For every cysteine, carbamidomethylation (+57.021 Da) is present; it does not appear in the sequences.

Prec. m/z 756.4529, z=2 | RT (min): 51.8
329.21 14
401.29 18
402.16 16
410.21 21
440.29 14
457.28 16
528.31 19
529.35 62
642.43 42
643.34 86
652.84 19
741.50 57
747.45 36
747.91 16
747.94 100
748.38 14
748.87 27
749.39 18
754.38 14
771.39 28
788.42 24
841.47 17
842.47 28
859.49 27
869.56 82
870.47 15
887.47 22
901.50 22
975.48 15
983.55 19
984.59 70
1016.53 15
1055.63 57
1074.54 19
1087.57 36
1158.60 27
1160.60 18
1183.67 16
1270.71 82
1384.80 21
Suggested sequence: KLSQADQVIQILR - 99%
Formula: C66H118N20O20 | Monoisotopic mass: 1510.8831 Da | Intensity explained: 69% | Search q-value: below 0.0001 | Measured neutral mass: 1510.891 Da | Residues the ladder does not order: K1-L2, I11-R13
Matched peaks:
329.21: b3
401.29: y3
402.16: int. SQAD
457.28: b4
528.31: b5
529.35: y4
642.43: y5
643.34: b6
741.50: y6
747.45: p-H2O^2
747.94: p-NH3^2
754.38: b7-NH3
771.39: b7
842.47: a8
869.56: y7
870.47: b8
983.55: b9
984.59: y8
1055.63: y9
1183.67: y10
1270.71: y11

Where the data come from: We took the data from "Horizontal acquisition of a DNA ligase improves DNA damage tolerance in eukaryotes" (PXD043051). Organism: Adineta vaga. Proteins were proteolysed with trypsin. Note that the instrument was timsTOF Pro.